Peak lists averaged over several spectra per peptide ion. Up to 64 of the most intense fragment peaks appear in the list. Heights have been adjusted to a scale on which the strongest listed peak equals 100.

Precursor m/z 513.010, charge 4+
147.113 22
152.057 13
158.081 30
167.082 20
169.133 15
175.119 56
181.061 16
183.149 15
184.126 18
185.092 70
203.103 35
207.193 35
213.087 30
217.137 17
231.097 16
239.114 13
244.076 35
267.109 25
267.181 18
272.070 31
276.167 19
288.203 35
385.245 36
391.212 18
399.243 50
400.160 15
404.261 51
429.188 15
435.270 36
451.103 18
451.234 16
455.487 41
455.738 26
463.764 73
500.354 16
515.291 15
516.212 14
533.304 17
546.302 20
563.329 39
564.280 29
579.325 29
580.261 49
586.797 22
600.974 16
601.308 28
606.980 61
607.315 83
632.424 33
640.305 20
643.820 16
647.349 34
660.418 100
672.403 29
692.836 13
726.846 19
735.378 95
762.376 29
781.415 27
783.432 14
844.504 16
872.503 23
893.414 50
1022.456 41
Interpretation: ETPLRPPVHEMDNETRK 0.99
Formula: C86H141N27O29S; Calculated monoisotopic mass: 2048.0109 Da; Share of listed intensity explained: 40%; Cleavages seen: 10 of 16; Species: Escherichia coli; Order not shown by the fragments: E1-T2, P3-R5, P6-V8, T15-R16
What each peak is:
y1	147.113
y3	404.261
y4	533.304
y5	647.349
y6	762.376
y7	893.414
y8	1022.456
y9++	580.261
y12++	726.846
y15+++	606.980
y15++++	455.487
b2	231.097
y4-H2O	515.291
b2-H2O	213.087
b5-H2O	579.325
b8-H2O	872.503
b12-H2O++	692.836
a2	203.103
internal-PLRPPV	660.418
y15++++ iso1	455.738
y15+++ iso1	607.315

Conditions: Taxonomy: Escherichia coli. The peptide ions were fragmented by HCD.